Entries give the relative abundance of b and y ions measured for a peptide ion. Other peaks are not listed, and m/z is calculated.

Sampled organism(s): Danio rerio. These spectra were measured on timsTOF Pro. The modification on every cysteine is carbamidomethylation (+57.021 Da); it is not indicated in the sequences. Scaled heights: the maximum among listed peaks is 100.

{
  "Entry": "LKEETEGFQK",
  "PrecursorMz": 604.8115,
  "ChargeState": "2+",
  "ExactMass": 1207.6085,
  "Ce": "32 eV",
  "ions": [[242.186,47,"b2"],[275.171,25,"y2"],[371.229,27,"b3"],[422.240,28,"y3"],[479.261,58,"y4"],[500.271,20,"b4"],[601.319,47,"b5"],[608.304,67,"y5"],[709.352,39,"y6"],[730.362,21,"b6"],[787.383,34,"b7"],[838.394,58,"y7"],[934.452,18,"b8"],[967.437,100,"y8"],[1062.510,15,"b9"]]
}

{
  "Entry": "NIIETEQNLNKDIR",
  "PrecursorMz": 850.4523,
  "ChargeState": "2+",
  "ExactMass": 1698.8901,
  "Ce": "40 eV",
  "ions": [[228.134,34,"b2"],[288.203,100,"y2"],[341.218,5,"b3"],[403.230,31,"y3"],[470.261,18,"b4"],[531.325,30,"y4"],[571.309,11,"b5"],[645.368,25,"y5"],[758.452,22,"y6"],[872.495,6,"y7"],[1129.596,21,"y9"],[1169.580,12,"b10"],[1230.644,5,"y10"],[1359.686,12,"y11"]]
}

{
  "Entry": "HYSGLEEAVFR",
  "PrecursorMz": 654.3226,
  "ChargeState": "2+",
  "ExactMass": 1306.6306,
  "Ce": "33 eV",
  "ions": [[301.130,64,"b2"],[322.187,40,"y2"],[388.162,49,"b3"],[421.256,38,"y3"],[445.183,23,"b4"],[492.293,44,"y4"],[558.267,83,"b5"],[621.336,53,"y5"],[687.310,91,"b6"],[750.378,19,"y6"],[816.352,46,"b7"],[863.462,9,"y7"],[887.389,9,"b8"],[920.484,72,"y8"],[986.458,23,"b9"],[1007.516,100,"y9"],[1133.526,37,"b10"],[1170.579,36,"y10"]]
}

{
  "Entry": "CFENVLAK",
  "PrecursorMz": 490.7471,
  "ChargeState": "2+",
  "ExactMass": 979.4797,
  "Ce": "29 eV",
  "ions": [[218.150,19,"y2"],[308.106,36,"b2"],[331.234,50,"y3"],[430.302,17,"y4"],[437.149,29,"b3"],[544.345,37,"y5"],[551.192,42,"b4"],[650.260,33,"b5"],[673.388,100,"y6"],[763.344,21,"b6"],[820.456,33,"y7"],[834.381,7,"b7"]]
}

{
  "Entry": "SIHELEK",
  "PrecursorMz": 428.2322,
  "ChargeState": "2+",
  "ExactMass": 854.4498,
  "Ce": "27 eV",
  "ions": [[276.155,7,"y2"],[338.182,41,"b3"],[389.239,43,"y3"],[467.225,73,"b4"],[518.282,41,"y4"],[580.309,9,"b5"],[655.341,100,"y5"],[709.352,8,"b6"],[768.425,4,"y6"]]
}

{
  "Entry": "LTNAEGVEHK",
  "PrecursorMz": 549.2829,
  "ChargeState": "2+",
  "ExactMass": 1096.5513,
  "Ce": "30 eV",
  "ions": [[284.172,16,"y2"],[329.182,21,"b3"],[400.219,21,"b4"],[413.214,44,"y3"],[512.283,22,"y4"],[529.262,5,"b5"],[569.304,100,"y5"],[698.347,27,"y6"],[769.384,43,"y7"],[883.427,13,"y8"],[951.453,7,"b9"],[984.474,7,"y9"]]
}

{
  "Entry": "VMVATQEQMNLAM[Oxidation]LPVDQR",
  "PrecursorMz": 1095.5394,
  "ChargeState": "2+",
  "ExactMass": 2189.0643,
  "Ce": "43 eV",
  "ions": [[418.204,92,"y3"],[502.269,28,"b5"],[517.273,64,"y4"],[614.326,58,"y5"],[727.410,100,"y6"],[759.371,28,"b7"],[874.445,72,"y7"],[945.482,64,"y8"],[1245.597,94,"b11"]]
}

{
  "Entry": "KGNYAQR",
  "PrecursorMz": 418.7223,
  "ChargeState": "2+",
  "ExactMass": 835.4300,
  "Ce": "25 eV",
  "ions": [[300.167,12,"b3"],[303.178,2,"y2"],[374.215,26,"y3"],[463.230,5,"b4"],[534.267,5,"b5"],[537.278,22,"y4"],[651.321,42,"y5"],[662.326,8,"b6"],[708.342,100,"y6"]]
}

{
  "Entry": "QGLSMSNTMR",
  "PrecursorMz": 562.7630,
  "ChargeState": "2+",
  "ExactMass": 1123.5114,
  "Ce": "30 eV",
  "ions": [[186.087,13,"b2"],[299.171,19,"b3"],[306.159,22,"y2"],[386.203,10,"b4"],[407.207,19,"y3"],[521.250,39,"y4"],[604.276,7,"b6"],[608.282,100,"y5"],[739.323,21,"y6"],[826.355,53,"y7"],[939.439,18,"y8"],[950.407,5,"b9"],[996.460,17,"y9"]]
}